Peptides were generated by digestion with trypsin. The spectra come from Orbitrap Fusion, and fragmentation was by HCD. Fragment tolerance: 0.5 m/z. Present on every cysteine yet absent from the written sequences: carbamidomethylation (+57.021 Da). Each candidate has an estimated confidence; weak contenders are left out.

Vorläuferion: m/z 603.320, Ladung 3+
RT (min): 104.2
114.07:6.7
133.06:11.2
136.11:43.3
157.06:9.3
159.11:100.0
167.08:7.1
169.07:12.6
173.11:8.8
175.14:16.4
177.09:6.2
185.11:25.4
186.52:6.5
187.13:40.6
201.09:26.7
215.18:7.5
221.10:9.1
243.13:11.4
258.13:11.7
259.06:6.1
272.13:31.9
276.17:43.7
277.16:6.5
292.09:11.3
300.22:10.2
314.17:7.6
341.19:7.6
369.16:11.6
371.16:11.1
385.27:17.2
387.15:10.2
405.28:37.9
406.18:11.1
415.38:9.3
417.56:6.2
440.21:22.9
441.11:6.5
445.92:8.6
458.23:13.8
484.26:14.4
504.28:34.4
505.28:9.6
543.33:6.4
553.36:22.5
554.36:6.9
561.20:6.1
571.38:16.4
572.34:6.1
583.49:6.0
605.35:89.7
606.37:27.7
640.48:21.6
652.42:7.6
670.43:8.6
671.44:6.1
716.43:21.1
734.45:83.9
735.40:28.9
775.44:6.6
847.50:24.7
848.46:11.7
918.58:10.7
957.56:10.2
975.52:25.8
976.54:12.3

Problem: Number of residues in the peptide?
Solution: Number of residues: 17.

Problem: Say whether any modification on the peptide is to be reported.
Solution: No reportable modification.

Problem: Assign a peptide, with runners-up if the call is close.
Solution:
* SVAEAIVYGALETVETR	99%

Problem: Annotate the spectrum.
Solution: 175.14 = y1, 276.17 = y2, 405.28 = y3, 504.28 = y4, 605.35 = y5, 734.45 = y6, 847.50 = y7, 918.58 = y8, 975.52 = y9, 187.13 = b2, 258.13 = b3, 387.15 = b4, 458.23 = b5, 571.38 = b6, 670.43 = b7, 445.92 = b9++, 157.06 = y1-H2O, 716.43 = y6-H2O, 957.56 = y9-H2O, 369.16 = b4-H2O, 440.21 = b5-H2O, 553.36 = b6-H2O, 652.42 = b7-H2O, 159.11 = a2, 543.33 = a6, 136.11 = Y immonium, 406.18 = y3 isotope, 441.11 = b5-H2O isotope, 505.28 = y4 isotope, 554.36 = b6-H2O isotope, 572.34 = b6 isotope, 606.37 = y5 isotope, 735.40 = y6 isotope, 848.46 = y7 isotope, 976.54 = y9 isotope

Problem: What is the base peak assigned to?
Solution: For m/z 159.11, the assignment is a2: the first 2 residues (SV), charge 1+, minus CO.